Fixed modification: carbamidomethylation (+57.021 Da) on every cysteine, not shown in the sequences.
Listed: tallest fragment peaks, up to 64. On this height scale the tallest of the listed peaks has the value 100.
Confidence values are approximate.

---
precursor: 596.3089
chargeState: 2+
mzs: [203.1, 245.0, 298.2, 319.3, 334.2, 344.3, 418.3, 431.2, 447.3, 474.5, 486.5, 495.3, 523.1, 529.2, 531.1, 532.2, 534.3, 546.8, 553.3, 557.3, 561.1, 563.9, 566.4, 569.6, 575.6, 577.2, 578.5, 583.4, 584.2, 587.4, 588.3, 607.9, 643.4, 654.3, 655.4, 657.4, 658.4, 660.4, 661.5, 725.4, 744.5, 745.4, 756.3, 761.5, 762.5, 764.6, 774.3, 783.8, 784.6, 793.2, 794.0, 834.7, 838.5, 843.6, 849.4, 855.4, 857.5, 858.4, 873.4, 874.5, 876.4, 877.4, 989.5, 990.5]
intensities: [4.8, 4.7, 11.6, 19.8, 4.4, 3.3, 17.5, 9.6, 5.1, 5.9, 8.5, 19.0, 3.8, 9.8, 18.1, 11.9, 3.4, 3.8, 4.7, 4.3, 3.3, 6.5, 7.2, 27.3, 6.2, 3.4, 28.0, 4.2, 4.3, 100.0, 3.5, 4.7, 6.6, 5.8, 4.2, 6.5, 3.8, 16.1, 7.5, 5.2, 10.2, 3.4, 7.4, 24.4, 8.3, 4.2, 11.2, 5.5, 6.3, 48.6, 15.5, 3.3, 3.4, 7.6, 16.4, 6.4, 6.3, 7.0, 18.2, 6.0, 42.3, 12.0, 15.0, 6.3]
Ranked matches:
1. DSLDTEIVTAK [high, 99%]
Modifications: none; Molecular formula: C50H86N12O21; Share of listed intensity explained: 54%; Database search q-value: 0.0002; Observed mass: 1190.603 Da
Fragment ions:
y3+: 319.3
y4+: 418.3
y6+: 660.4
y7+: 761.5
y8+: 876.4
y9+: 989.5
y9++: 495.3
b2+: 203.1
b4+: 431.2
b7+: 774.3
b8+: 873.4
y7-NH3+: 744.5
y8-H2O+: 858.4
y9-H2O++: 486.5
b3-H2O+: 298.2
b7-H2O+: 756.3
b8-H2O+: 855.4
precursor-H2O++: 587.4
y6+ iso1: 661.5
y7-NH3+ iso1: 745.4
y7+ iso1: 762.5
b8+ iso1: 874.5
y8+ iso1: 877.4
y9+ iso1: 990.5

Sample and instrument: Sample organism: Magallana gigas. Sample details: material: gill mitochondria; extract: phosphoprotein-enriched mitochondrial proteins. Proteins were proteolysed with trypsin. Fragment m/z values are accurate only to about 0.5.